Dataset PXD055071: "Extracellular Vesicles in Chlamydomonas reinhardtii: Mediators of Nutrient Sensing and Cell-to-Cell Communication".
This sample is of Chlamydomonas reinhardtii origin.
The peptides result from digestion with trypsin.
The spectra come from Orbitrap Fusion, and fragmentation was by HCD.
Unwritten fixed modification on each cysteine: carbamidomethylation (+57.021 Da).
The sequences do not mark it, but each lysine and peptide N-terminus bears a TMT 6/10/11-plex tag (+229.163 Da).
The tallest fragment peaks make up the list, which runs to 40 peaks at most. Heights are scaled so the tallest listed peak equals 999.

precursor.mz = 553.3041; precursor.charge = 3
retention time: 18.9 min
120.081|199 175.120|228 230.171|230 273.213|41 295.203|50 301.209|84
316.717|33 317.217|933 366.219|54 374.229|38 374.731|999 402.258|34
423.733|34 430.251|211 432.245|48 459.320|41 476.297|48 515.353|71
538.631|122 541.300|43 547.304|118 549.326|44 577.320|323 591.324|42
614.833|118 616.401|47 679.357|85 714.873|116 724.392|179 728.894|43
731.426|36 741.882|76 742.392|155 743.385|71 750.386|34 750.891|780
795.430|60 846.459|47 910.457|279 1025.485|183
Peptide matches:
#1 AEFFADDTKR: 99%
Modified residues: only the fixed ones
Formula: C69[13C]8H118N16[15N]2O22
Calculated monoisotopic mass: 1656.8877 Da
Precursor error: +1.7 ppm
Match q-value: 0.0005
Measured neutral mass: 1656.890 Da
Order not fixed by the main ion series: T8-K9
Fragment assignments:
120.081|199(imm(F)) 175.120|228(y(1)) 230.171|230(tag ion) 273.213|41(a(1)) 295.203|50(none) 301.209|84(b(1))
316.717|33(none) 317.217|933(y(3)^2+) 366.219|54(y(4)-NH3^2+) 374.229|38(none) 374.731|999(y(4)^2+) 402.258|34(a(2))
423.733|34(y(5)-NH3^2+) 430.251|211(b(2)) 432.245|48(y(5)^2+) 459.320|41(none) 476.297|48(none) 515.353|71(y(2)-NH3)
538.631|122(none) 541.300|43(y(7)^2+) 547.304|118(parent-H2O^3+) 549.326|44(a(3)) 577.320|323(b(3)) 591.324|42(none)
614.833|118(y(8)^2+) 616.401|47(y(3)-NH3) 679.357|85(y(9)^2+) 714.873|116(none) 724.392|179(b(4)) 728.894|43(none)
731.426|36(y(4)-NH3) 741.882|76(none) 742.392|155(b(9)^2+) 743.385|71(none) 750.386|34(none) 750.891|780(none)
795.430|60(b(5)) 846.459|47(y(5)-NH3) 910.457|279(b(6)) 1025.485|183(b(7))